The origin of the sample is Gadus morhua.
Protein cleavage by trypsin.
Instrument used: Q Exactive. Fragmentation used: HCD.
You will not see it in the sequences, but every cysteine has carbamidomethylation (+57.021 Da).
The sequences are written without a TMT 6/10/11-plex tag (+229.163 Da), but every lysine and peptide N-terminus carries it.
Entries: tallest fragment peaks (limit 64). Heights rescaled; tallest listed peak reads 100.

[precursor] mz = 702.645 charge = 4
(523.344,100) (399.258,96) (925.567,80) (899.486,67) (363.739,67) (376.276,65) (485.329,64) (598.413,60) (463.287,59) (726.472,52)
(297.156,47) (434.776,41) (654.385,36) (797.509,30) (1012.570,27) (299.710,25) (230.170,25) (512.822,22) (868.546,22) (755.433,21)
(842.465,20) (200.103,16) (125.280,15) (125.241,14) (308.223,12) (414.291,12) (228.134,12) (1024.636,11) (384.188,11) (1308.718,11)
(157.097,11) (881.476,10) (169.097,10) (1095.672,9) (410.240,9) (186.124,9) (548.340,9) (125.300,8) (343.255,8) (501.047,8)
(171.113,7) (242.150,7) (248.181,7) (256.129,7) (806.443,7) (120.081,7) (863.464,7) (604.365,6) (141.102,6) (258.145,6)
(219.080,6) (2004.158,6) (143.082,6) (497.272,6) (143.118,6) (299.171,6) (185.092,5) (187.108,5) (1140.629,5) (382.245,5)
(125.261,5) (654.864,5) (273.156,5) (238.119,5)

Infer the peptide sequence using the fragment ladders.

The precursor appears at m/z 702.645 with charge 4+; its neutral mass is 2806.551 Da.

y series, read from the C-terminus, starting from water plus a proton (19.018):
y1 376.276: +357.258 = K(+229.16)
y2 523.344: +147.068 = F
y3 654.385: +131.041 = M
y4 755.433: +101.048 = T
y5 842.465: +87.032 = S
y6 899.486: +57.021 = G
y7 1012.570: +113.084 = L/I
y8 1140.629: +128.059 = Q
y10 1308.718: +168.089 = a gap that could be A + P
What is left from the last y ion to MH+: 1498.84 = a gap that this step does not resolve

b series (read from the N-terminus; start 1.007, a proton):
b1 343.255: +342.248 = L/I with the terminal +229.16
b2 414.291: +71.036 = A
b3 485.329: +71.038 = A
b4 598.413: +113.084 = L/I
b5 726.472: +128.059 = Q
b6 797.509: +71.037 = A
b7 868.546: +71.037 = A
b8 925.567: +57.021 = G
b9 1024.636: +99.069 = V
b10 1095.672: +71.036 = A

The complement of y 1308.718 lies 404.18 from b 1095.672: a gap that this step does not resolve

Combined: LAALQAAGVA[404.18 Da][168.089 Da]QLGSTMFK. These steps give only the mass of each gap. L stands for leucine or isoleucine, which have the same mass.

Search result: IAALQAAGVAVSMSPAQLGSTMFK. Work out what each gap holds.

- VSMS: calculated 404.173, observed 404.18
- PA: calculated 168.090, observed 168.089
Total: 2806.549 Da calculated, 2806.551 Da from the precursor.

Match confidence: 0.99
Annotated peaks:
- imm. F, 120.081
- internal PA-CO, 141.102
- internal AA, 143.082
- internal VA-CO, 143.118
- internal GV, 157.097
- internal PA, 169.097
- internal VA, 171.113
- internal SP, 185.092
- internal VS, 187.108
- internal QA, 200.103
- internal SM, 219.080
- internal AGV, 228.134
- cleaved tag, 230.170
- internal SPA-H2O, 238.119
- internal LQ, 242.150
- internal SPA, 256.129
- internal AVS, 258.145
- internal PAQ, 297.156
- internal QLG, 299.171
- b1, 343.255
- y1, 376.276
- internal SPAQ, 384.188
- internal PAQL, 410.240
- b2, 414.291
- b3, 485.329
- y2, 523.344
- b4, 598.413
- y3, 654.385
- y10++, 654.864
- b5, 726.472
- y4, 755.433
- b6, 797.509
- y5, 842.465
- b7, 868.546
- y6-H2O, 881.476
- y6, 899.486
- b8, 925.567
- y7, 1012.570
- b9, 1024.636
- b10, 1095.672
- y8, 1140.629
- y10, 1308.718